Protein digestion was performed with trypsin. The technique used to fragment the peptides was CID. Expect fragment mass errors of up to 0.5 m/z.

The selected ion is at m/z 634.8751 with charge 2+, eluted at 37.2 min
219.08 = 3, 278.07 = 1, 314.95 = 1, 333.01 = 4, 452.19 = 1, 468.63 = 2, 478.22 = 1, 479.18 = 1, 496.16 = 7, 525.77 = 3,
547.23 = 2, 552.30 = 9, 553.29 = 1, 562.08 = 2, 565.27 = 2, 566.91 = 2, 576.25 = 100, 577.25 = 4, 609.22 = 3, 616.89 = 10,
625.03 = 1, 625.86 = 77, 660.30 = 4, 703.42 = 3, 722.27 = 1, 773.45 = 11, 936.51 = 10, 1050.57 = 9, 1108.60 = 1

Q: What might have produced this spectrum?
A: (+304.21)-IEILYNTV
Est. probability: 0.99
Not ruled out: none close

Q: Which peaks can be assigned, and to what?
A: 219.08 [y2], 333.01 [y3], 496.16 [y4], 609.22 [y5], 547.23 [b2], 660.30 [b3], 773.45 [b4], 936.51 [b5], 1050.57 [b6], 625.86 [parent-H2O++]